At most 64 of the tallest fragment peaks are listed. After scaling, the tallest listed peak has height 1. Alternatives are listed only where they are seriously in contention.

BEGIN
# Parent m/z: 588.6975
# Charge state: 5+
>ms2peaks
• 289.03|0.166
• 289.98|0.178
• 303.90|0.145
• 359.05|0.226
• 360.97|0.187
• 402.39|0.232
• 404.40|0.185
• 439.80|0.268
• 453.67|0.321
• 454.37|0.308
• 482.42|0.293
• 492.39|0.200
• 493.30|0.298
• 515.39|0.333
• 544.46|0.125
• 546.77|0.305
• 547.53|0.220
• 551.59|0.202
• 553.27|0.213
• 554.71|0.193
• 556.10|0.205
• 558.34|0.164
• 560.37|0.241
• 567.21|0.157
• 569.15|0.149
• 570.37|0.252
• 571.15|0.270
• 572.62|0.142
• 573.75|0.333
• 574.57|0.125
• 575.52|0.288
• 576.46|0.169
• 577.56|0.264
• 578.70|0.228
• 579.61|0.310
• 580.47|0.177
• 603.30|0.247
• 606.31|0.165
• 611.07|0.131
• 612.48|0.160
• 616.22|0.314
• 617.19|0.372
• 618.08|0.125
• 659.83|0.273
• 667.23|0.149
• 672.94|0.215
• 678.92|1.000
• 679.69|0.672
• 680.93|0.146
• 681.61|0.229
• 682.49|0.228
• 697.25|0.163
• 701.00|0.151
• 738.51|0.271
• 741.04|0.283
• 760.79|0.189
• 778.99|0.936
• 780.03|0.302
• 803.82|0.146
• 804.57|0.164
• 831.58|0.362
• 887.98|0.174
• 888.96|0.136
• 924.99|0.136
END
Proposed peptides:
1) HFHALGGWGELQNTIKTFGESHPFTK (prob. 0.99)
Monoisotopic mass: 2938.4515 Da | Mass error: -0.1 ppm | Matched intensity: 29% | Bonds covered: 10 of 25 | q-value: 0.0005 | Taxon: Mus musculus
Ions assigned:
492.39,y4
803.82,y14^2+
678.92,y18^3+
778.99,y21^3+
493.30,b4
606.31,b5
303.90,b5^2+
360.97,b7^2+
453.67,b8^2+
482.42,b9^2+
546.77,b10^2+
603.30,b11^2+
831.58,b15^2+

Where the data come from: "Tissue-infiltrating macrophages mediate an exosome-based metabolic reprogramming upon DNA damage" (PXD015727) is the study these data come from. This one is from Mus musculus. The protease here was trypsin. Instrument = LTQ Orbitrap. Low-resolution MS/MS; allow 0.5 m/z on fragment masses.